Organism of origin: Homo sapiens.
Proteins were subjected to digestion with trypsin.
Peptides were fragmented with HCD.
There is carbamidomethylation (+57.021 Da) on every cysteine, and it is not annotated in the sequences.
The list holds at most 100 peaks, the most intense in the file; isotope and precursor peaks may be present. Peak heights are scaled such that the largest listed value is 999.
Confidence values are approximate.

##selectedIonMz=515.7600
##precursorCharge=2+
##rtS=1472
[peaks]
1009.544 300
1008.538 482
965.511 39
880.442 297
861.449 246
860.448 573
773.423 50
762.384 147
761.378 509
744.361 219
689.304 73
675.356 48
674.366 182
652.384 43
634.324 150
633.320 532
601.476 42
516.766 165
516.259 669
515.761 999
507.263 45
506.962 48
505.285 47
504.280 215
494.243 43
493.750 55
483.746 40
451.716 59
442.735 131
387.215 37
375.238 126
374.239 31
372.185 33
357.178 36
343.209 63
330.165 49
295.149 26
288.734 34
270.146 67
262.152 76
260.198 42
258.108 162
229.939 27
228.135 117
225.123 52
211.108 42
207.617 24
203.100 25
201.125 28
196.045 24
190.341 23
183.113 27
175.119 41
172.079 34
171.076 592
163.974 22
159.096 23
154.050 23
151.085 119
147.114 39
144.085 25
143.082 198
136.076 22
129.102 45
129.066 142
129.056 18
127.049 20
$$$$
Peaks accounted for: precursor++ at 515.761, precursor++ isotope at 516.259, b1 at 171.076, y7 at 860.448, y5 at 633.320, y6 at 761.378, y7 isotope at 861.449, y4 at 504.280, a1 at 143.082, int. QE at 258.108, y5 isotope at 634.324, y6 isotope at 762.384, y3 at 375.238, int. VQ at 228.135, y2 at 262.152, b2 at 270.146, int. EIS at 330.165, y4 isotope at 505.285, y1 at 175.119, int. VQE at 357.178, b1 isotope at 172.079, y6-H2O++ at 372.185, int. IS at 201.125, int. IS-H2O at 183.113, a1 isotope at 144.085
Best match: [Acetyl]-QVQEEISR
Assignment confidence: 0.99
Formula: C42H71N13O17 | Monoisotopic mass: 1029.5091 Da | Precursor mass error: -3.5 ppm | Bonds covered: 7 of 7 | Order not fixed by the main ion series: none